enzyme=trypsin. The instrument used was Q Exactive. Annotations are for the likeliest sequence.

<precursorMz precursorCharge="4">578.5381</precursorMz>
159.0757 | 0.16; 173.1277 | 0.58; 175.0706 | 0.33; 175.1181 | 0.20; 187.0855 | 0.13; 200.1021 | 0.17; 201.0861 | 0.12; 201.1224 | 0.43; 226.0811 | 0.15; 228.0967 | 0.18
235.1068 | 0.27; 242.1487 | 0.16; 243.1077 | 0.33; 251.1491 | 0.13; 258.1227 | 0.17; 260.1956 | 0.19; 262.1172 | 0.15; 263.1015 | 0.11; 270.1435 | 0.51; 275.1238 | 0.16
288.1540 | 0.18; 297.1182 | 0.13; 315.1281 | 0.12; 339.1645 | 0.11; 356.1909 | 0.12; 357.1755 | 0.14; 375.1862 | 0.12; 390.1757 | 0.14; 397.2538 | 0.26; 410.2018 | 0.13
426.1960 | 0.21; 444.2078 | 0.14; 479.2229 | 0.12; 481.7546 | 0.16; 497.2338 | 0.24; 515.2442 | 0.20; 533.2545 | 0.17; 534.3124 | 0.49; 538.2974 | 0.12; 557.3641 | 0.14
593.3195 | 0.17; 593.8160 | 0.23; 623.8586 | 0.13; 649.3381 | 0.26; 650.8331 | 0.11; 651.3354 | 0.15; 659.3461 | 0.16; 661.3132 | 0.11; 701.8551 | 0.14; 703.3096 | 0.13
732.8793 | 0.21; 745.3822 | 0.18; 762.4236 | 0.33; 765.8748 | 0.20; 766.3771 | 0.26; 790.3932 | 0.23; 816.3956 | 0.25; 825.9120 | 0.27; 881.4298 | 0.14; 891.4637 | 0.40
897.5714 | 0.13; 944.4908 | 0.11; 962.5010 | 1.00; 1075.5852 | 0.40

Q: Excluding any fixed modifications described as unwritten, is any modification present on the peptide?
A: Nope.

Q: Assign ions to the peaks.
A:
mz,ion
260.1956,y2
397.2538,y3
534.3124,y4
649.3381,y5
762.4236,y6
891.4637,y7
962.5010,y8
481.7546,y8²⁺
1075.5852,y9
538.2974,y9²⁺
659.3461,y11²⁺
732.8793,y12²⁺
790.3932,y13²⁺
825.9120,y14²⁺
175.0706,b2
288.1540,b3
375.1862,b4
533.2545,b6
661.3132,b7
944.4908,y8-H2O
593.3195,y10-H2O²⁺
593.8160,y10-NH3²⁺
650.8331,y11-NH3²⁺
881.4298,y15-NH3²⁺
270.1435,b3-H2O
357.1755,b4-H2O
444.2078,b5-H2O
515.2442,b6-H2O
159.0757,int. SA
173.1277,int. SL-CO
200.1021,int. AQ
201.0861,int. AE
201.1224,int. SL
235.1068,int. DF-CO
242.1487,int. QL
243.1077,int. NQ
251.1491,int. HI
262.1172,int. FN
263.1015,int. DF
275.1238,int. HH
315.1281,int. QAD
356.1909,int. NQL
390.1757,int. FNQ
651.3354,y11-NH3²⁺ isotope

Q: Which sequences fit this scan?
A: SSLSSAQADFNQLAELDHHIK
Certainty: 0.99

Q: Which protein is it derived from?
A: Spectrin alpha chain, non-erythrocytic 1 (SPTAN1, A0A671Y1K4), residues 2168 to 2188.

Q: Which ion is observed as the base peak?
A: m/z 962.5010 represents y8, namely the last 8 residues (AELDHHIK), charge 1+.